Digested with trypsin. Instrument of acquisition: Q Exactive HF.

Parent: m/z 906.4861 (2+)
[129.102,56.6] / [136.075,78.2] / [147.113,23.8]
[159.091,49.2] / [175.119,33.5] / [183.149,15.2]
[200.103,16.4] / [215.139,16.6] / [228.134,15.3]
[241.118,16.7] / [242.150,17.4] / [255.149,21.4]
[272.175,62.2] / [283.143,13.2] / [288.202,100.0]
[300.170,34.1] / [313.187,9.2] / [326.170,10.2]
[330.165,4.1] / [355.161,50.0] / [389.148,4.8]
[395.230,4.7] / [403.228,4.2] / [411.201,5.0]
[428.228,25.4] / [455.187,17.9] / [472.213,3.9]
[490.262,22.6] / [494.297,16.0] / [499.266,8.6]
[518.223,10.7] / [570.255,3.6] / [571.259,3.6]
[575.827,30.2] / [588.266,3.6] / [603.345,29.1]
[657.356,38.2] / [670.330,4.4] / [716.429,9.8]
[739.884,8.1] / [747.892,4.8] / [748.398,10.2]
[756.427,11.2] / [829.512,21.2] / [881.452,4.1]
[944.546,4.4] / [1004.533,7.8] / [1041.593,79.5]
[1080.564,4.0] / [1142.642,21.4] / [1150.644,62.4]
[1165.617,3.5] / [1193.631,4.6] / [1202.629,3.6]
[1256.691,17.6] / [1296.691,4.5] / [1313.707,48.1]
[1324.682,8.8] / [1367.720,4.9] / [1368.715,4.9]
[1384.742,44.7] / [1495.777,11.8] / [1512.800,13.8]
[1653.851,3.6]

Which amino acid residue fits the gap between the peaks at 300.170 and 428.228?
Subtraction gives 128.058, which matches the residue mass of glutamine (Q) (128.059).

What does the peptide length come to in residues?
Number of residues: 16.

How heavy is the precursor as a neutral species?
From (m/z − 1.00728) × 2 we get 1810.958 Da.

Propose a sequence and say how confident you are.
WLQAGNTPDLIISDIR
Confidence: 99%

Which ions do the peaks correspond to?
{"288.202": "y2", "1041.593": "y9", "272.175": "a2", "159.091": "immonium W", "1313.707": "y12", "1384.742": "y13", "657.356": "y12^2", "300.170": "b2", "175.119": "y1", "603.345": "y5", "428.228": "b3", "490.262": "y4", "1142.642": "y10", "829.512": "y7", "1256.691": "y11", "242.150": "internal-LQ", "200.103": "internal-QA", "1512.800": "y14", "1495.777": "y14-17", "326.170": "internal-PDL", "716.429": "y6", "313.187": "internal-LQA", "499.266": "b4", "411.201": "b3-17", "1368.715": "y13-17 isotope", "1367.720": "y13-17", "747.892": "y14-18^2", "944.546": "y8", "670.330": "b6", "403.228": "y3"}

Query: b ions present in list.
b2, b3, b4 and b6.